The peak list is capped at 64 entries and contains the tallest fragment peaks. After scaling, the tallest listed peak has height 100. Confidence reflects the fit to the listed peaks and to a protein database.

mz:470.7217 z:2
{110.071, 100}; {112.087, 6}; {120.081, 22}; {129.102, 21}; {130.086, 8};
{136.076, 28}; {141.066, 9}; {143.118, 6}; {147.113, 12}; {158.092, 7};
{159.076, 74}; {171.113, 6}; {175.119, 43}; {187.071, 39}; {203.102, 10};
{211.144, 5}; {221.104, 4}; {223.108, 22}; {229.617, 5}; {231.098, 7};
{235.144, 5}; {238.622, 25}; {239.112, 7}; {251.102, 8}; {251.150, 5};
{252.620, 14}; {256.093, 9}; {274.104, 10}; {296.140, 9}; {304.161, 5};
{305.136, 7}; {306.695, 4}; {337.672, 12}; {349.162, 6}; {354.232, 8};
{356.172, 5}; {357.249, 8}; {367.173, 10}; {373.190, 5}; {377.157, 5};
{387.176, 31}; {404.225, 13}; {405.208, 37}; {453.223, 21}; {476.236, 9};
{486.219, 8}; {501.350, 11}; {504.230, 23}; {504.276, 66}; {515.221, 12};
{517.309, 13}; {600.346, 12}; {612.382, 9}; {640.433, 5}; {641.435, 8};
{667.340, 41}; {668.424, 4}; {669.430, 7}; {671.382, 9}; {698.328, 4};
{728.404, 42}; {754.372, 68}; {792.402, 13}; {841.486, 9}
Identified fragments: immonium R-NH3 at 112.087, immonium Y at 136.076, y1-NH3+ at 158.092, a2+ at 159.076, y1+ at 175.119, b2+ at 187.071, b3-H2O+ at 256.093, b3+ at 274.104, y2+ at 304.161, y3+ at 405.208, y4+ at 504.276, y5+ at 667.340, y6+ at 754.372
Proposed peptide: DASYVTER [confident, 99%]
Mods: none
Calculated monoisotopic mass: 939.4298 Da
Share of listed intensity explained: 40%
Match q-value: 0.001
Protein match: Nickel-dependent hydrogenase large subunit (GQ588_03000, A0A857DEJ3)

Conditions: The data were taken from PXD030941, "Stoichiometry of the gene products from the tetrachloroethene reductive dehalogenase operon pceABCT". The sample was prepared from Dehalobacter restrictus. Protein cleavage by trypsin. Spectra were recorded on Orbitrap Exploris 480 using HCD fragmentation.